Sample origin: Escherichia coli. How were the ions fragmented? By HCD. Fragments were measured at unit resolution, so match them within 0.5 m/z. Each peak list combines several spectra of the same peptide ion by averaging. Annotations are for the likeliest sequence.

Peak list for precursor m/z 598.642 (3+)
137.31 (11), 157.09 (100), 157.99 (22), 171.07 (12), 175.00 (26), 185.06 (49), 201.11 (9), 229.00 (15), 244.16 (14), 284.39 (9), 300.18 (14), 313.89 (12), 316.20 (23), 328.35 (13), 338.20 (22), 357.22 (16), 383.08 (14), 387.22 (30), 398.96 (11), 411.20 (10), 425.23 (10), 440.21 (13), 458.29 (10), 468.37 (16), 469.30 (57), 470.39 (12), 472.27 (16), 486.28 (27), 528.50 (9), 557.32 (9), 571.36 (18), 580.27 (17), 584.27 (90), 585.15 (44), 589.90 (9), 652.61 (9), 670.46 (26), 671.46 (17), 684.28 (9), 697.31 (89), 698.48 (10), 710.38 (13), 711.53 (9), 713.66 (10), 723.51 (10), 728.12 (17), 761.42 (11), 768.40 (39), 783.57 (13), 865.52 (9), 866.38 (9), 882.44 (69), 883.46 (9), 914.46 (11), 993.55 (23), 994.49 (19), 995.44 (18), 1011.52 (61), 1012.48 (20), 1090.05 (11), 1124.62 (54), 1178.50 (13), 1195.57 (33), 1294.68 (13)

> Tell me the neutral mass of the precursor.
Using (m/z − 1.00728) × 3, the mass is 1792.904 Da.

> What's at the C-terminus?
That is arginine (R).

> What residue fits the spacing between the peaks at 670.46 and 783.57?
The step is 113.11; leucine or isoleucine (L/I) has residue mass 113.08 and matches it.

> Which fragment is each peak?
157.09,y1-18 or a2
175.00,y1
185.06,b2
244.16,a3
338.20,y2
387.22,b4
469.30,y3
470.39,y3 isotope
472.27,a5
571.36,a6
584.27,y4
585.15,y4 isotope
670.46,b7
697.31,y5
698.48,y5 isotope
768.40,y6
783.57,b8
882.44,y7
883.46,y7 isotope
1011.52,y8
1012.48,y8 isotope
1124.62,y9
1195.57,y10
1294.68,y11

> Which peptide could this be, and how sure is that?
1. AISDIVALENALDMYR 0.99

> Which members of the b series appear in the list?
b2, b4, b7 and b8.

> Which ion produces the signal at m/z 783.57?
m/z 783.57 is b8: the first 8 residues (AISDIVAL), charge 1+.